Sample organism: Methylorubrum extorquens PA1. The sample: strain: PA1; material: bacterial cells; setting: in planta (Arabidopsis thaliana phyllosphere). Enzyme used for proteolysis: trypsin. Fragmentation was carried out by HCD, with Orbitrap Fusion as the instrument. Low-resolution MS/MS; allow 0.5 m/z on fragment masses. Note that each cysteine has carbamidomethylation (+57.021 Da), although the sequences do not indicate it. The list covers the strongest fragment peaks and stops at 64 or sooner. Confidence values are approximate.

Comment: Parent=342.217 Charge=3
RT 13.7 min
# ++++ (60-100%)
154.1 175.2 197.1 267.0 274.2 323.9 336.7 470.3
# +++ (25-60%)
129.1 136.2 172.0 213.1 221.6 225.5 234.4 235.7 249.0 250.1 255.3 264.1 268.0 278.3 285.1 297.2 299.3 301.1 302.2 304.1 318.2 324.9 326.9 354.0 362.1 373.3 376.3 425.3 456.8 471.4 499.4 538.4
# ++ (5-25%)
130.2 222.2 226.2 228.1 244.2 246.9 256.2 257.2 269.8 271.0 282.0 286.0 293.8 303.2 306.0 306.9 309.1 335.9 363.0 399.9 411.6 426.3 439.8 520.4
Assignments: 175.2 = y1 +R, 274.2 = y2 +V, 373.3 = y3 +V, 470.3 = y4 +P, 235.7 = y4^2+, 278.3 = b4^2+, 326.9 = b5^2+ +P, 376.3 = b6^2+ +V
Matches:
#1 ERRLPVVR (fairly confident, 95%)
PTMs: none; Theoretical neutral mass: 1023.6301 Da; Bonds covered: 4 of 7; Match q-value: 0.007; Measured neutral mass: 1023.629 Da; Residues the ladder does not order: E1-L4